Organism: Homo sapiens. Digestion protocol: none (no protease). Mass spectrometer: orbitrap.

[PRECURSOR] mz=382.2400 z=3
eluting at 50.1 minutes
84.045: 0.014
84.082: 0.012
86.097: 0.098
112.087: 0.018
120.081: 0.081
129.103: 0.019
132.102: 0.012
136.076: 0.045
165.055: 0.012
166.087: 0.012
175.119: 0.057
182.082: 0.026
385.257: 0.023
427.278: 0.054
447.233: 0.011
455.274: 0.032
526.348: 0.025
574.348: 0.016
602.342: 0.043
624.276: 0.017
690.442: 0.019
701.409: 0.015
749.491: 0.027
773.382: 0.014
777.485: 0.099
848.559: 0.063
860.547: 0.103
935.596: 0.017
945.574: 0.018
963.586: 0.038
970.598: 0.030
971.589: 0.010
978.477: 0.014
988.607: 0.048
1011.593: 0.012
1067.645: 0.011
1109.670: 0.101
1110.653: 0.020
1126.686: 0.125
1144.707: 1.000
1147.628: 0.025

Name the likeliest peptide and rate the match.
  QRGLFVIRR (0.98)

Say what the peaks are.
Imm-Q-NH3 = 84.045, Imm-L/I = 86.097, Imm-R-NH3 = 112.087, Imm-F = 120.081, y1 = 175.119, y3-NH3 = 427.278, b4 = 455.274, y4-NH3 = 526.348, a5 = 574.348, b5 = 602.342, y5 = 690.442, b6 = 701.409, y7 = 860.547, b8 = 970.598, precursor = 1144.707